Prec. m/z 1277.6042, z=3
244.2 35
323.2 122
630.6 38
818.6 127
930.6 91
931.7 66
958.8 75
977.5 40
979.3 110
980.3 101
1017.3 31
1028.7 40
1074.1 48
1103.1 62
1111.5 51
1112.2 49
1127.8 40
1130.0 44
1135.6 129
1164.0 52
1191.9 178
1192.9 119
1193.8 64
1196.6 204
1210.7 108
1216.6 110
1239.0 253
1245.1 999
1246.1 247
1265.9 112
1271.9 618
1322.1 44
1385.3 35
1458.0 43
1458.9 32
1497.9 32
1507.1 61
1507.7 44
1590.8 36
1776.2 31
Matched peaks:
- 244.2: y2 +PK
- 818.6: y7
- 1590.8: y15
- 958.8: y28³⁺
- 1385.3: y27-H2O²⁺
- 979.3: b19-H3PO4²⁺ or y19-H2O²⁺
Best candidate: S(ph)PQNSHSHSTPSSSVRPNSPSPTALAFGDHPIVQPK as its M+2 isotope
Probability: 20%
Next best: SPQNSHSHST(ph)PSSSVRPNSPSPTALAFGDHPIVQPK as its M+2 isotope (10%); SPQNSHSHSTPSSSVRPNSPS(ph)PTALAFGDHPIVQPK as its M+2 isotope (5%); SPQNSHSHSTPSSSVRPNS(ph)PSPTALAFGDHPIVQPK as its M+2 isotope (5%)
The fragments leave the site open.

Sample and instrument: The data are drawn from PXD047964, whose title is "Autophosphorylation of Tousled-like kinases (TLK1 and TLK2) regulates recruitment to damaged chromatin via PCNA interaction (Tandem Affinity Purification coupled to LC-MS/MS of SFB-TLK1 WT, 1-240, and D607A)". Source species: Homo sapiens. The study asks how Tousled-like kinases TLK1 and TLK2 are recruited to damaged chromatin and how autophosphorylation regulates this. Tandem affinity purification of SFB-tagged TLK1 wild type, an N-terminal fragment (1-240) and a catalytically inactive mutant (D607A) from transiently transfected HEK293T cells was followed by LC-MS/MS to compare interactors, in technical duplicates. The sample: strain: HEK293T; material: cells; treatment: tandem affinity purification with SFB-TLK1 bait; extract: streptavidin and S-protein affinity purified complexes. Digestion protease: trypsin. The instrument was Orbitrap Fusion Lumos. Fragment tolerance: 0.5 m/z.